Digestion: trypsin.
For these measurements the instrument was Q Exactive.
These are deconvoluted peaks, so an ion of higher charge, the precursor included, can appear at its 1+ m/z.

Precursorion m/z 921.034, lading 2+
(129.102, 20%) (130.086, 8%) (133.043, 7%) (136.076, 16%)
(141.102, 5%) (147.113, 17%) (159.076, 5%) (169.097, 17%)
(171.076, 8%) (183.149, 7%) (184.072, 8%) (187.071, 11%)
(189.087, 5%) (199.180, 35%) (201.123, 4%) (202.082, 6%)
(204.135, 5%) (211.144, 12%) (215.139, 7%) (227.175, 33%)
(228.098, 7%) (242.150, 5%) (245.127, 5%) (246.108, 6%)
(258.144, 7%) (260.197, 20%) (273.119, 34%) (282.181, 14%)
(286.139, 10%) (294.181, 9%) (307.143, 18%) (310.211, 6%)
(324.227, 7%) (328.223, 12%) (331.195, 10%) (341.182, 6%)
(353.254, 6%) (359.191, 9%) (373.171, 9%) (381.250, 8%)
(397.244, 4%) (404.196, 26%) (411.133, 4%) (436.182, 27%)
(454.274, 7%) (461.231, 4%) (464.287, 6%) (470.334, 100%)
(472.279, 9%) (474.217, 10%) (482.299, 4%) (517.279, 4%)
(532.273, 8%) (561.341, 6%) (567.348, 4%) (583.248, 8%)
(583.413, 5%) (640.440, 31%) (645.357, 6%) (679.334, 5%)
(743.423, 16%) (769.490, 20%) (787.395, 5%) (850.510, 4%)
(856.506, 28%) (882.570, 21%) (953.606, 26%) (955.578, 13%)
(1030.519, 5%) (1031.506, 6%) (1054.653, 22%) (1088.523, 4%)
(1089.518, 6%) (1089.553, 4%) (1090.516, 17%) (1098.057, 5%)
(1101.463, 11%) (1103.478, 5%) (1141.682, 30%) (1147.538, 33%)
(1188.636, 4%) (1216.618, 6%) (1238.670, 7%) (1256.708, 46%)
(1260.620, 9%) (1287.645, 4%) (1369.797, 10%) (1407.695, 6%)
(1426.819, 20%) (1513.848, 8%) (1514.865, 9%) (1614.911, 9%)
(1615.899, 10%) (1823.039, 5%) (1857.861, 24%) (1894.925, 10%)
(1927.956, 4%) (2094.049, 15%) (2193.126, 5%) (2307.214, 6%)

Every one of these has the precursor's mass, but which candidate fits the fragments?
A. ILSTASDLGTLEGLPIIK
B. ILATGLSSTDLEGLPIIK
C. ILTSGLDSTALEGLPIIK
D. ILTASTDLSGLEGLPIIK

C = ILTSGLDSTALEGLPIIK. b and y ions that find a matching peak: 10 for A, 10 for B, 18 for C and 11 for D.

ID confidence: 99%
Fragment ions: y1-H2O at 129.102, y1-NH3 at 130.086, y1 at 147.113, int(EG-CO) at 159.076, int(TS-H2O) at 171.076, int(LP-CO) at 183.149, int(EG) at 187.071, int(TS) at 189.087, a2 at 199.180, int(LP) at 211.144, int(LT) at 215.139, b2 at 227.175, int(TSG-H2O) at 228.098, int(TSG) at 246.108, int(SGL) at 258.144, y2 at 260.197, int(GLD) at 286.139, b3-H2O at 310.211, int(LPI) at 324.227, b3 at 328.223, int(LTSG) at 359.191, int(SGLD) at 373.171, int(GLPI) at 381.250, b4-H2O at 397.244, y4 at 470.334, b5 at 472.279, b6-H2O at 567.348, y5 at 583.413, y6 at 640.440, y7 at 769.490, y8 at 882.570, y9 at 953.606, y10 at 1054.653, y11 at 1141.682, y12 at 1256.708, y13 at 1369.797, y14 at 1426.819, y15 at 1513.848, y16 at 1614.911